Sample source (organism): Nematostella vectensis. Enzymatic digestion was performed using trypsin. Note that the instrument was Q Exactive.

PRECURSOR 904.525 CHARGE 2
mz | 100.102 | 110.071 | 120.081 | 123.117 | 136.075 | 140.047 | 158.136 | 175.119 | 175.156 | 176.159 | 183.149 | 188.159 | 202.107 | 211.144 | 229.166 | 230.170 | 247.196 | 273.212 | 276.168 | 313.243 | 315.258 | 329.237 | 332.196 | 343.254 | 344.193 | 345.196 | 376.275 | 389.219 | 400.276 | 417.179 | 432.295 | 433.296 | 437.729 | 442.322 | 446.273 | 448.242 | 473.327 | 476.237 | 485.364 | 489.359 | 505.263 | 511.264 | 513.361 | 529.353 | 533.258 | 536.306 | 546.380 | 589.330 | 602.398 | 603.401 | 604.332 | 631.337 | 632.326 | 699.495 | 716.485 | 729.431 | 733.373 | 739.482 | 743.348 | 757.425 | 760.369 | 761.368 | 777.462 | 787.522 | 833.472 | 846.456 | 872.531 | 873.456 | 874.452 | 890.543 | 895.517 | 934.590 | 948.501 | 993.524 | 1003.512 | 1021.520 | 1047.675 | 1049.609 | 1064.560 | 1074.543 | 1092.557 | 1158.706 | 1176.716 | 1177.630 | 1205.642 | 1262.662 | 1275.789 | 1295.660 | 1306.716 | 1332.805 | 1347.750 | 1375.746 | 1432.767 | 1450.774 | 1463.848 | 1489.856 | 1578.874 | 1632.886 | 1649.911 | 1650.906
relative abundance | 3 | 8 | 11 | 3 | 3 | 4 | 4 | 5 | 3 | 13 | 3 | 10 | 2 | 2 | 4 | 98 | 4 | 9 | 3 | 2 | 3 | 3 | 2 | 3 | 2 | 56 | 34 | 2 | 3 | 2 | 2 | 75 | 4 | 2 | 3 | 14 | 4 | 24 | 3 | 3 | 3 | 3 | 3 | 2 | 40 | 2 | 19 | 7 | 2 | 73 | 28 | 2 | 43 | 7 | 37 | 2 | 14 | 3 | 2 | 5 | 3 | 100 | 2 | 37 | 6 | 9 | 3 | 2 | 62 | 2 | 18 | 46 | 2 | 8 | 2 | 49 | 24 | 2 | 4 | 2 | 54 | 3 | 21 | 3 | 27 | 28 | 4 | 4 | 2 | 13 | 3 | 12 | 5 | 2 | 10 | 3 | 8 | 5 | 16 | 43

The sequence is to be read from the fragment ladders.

Precursor m/z = 904.525, charge = 2+, neutral mass = 1807.035 Da.

y series | from C-terminus | start H2O + H+ (19.018):
y1 376.275: +357.257 = K(+229.16)
y2 433.296: +57.021 = G
y3 546.380: +113.084 = L/I
y4 603.401: +57.021 = G
y5 716.485: +113.084 = L/I
y6 787.522: +71.037 = A
y7 934.590: +147.068 = F
y8 1047.675: +113.085 = L/I
y9 1176.716: +129.041 = E
y10 1275.789: +99.073 = V
y11 1332.805: +57.016 = G
y12 1463.848: +131.043 = M
Step from the last y ion to MH+: 344.19 = D with the terminal +229.16

b-ion series, N-terminus onward, starting at 1.007 (a proton):
b1 345.196: +344.189 = D with the terminal +229.16
b2 476.237: +131.041 = M
b3 533.258: +57.021 = G
b4 632.326: +99.068 = V
b5 761.368: +129.042 = E
b6 874.452: +113.084 = L/I
b7 1021.520: +147.068 = F
b8 1092.557: +71.037 = A
b9 1205.642: +113.085 = L/I
b10 1262.662: +57.020 = G
b11 1375.746: +113.084 = L/I
b12 1432.767: +57.021 = G
Spacing between the final b ion and MH+ minus water: 357.27 = K(+229.16)

[TMT6plex]-DMGVEIFALGIGK[TMT6plex] matches; calculated mass 1807.032 Da. These steps cannot tell L from I.

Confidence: 99%
Labelled peaks: 120.08 [Imm-F]; 230.17 [whole tag]; 332.20 [int IFA]; 345.20 [b1]; 376.28 [y1]; 389.22 [int FALG]; 417.18 [int MGVE]; 433.30 [y2]; 448.24 [a2]; 476.24 [b2]; 505.26 [a3]; 529.35 [y3-NH3]; 533.26 [b3]; 546.38 [y3]; 603.40 [y4]; 604.33 [a4]; 632.33 [b4]; 716.49 [y5]; 733.37 [a5]; 761.37 [b5]; 787.52 [y6]; 846.46 [a6]; 874.45 [b6]; 895.52 [precursor-H2O++]; 934.59 [y7]; 993.52 [a7]; 1003.51 [b7-H2O]; 1021.52 [b7]; 1047.68 [y8]; 1064.56 [a8]; 1074.54 [b8-H2O]; 1092.56 [b8]; 1158.71 [y9-H2O]; 1176.72 [y9]; 1205.64 [b9]; 1262.66 [b10]; 1275.79 [y10]; 1332.81 [y11]; 1347.75 [a11]; 1375.75 [b11]; 1432.77 [b12]; 1463.85 [y12]